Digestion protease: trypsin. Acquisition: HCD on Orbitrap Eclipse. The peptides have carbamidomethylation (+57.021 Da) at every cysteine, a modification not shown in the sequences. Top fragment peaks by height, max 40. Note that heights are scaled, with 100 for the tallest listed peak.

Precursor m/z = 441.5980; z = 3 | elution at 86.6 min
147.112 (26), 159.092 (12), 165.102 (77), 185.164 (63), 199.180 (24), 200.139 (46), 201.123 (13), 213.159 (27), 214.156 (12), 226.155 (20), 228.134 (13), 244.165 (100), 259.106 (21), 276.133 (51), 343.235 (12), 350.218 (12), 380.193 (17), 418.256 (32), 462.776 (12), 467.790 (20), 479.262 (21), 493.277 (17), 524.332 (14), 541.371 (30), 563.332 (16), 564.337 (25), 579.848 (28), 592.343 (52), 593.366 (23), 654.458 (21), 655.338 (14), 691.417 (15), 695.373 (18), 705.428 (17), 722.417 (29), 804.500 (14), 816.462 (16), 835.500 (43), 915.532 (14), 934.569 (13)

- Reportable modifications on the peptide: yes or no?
  No.

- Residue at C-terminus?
  Lysine [K].

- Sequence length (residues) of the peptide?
  The peptide is 11 residues long.

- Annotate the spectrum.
  147.11 -> y1 +K | 244.17 -> y2 +P | 343.24 -> y3 +V | 722.42 -> y6 +EHL | 835.50 -> y7 +I | 418.26 -> y7^2 | 934.57 -> y8 +V | 467.79 -> y8^2 | 524.33 -> y9^2 +L | 276.13 -> b2 +FQ | 226.16 -> y2-H2O | 259.11 -> b2-NH3 | 350.22 -> int(HLV) | 380.19 -> int(IEH) | 479.26 -> int(VIEH) | 493.28 -> int(IEHL)

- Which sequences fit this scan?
  FQLVIEHLVPK [99%]